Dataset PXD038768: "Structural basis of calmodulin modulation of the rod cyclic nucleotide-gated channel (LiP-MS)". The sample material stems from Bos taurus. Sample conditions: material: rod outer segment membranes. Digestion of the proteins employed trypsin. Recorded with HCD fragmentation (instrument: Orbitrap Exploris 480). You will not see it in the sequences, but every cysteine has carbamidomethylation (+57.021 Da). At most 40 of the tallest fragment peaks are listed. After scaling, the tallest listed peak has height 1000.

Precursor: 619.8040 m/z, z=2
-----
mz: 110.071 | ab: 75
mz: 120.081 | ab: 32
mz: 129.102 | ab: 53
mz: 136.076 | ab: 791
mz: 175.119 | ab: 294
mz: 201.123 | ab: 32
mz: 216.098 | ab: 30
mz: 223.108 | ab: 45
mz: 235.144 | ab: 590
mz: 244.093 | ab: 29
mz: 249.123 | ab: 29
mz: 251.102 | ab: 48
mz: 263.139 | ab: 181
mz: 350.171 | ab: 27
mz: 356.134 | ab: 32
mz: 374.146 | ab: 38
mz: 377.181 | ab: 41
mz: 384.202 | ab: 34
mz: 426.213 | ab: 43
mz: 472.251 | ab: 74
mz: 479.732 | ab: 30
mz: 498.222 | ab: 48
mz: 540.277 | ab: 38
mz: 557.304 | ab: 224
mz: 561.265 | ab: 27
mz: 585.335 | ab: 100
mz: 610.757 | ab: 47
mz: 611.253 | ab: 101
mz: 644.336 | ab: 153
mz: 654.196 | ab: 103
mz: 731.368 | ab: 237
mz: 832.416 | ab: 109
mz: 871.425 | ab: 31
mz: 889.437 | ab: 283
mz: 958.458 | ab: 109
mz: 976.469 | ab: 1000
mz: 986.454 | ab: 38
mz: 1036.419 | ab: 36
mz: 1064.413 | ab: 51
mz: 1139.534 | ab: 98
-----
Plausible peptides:
1. VYSGTSSPAVDR (very high)
Theoretical neutral mass: 1237.5939 Da
Error: -0.3 ppm
Bond coverage: 8 of 11
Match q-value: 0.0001
Organism: Bos taurus
Neutral mass: 1237.593 Da
Stretches of unproven order: P8-D11
Peak labels:
* 175.119 = y1+
* 557.304 = y5+
* 644.336 = y6+
* 731.368 = y7+
* 832.416 = y8+
* 889.437 = y9+
* 976.469 = y10+
* 1139.534 = y11+
* 263.139 = b2+
* 350.171 = b3+
* 540.277 = y5-NH3+
* 871.425 = y9-H2O+
* 958.458 = y10-H2O+
* 479.732 = y10-H2O++
* 561.265 = y11-H2O++
* 235.144 = a2+
* 223.108 = YS-CO internal
* 251.102 = YS internal
* 136.076 = immonium Y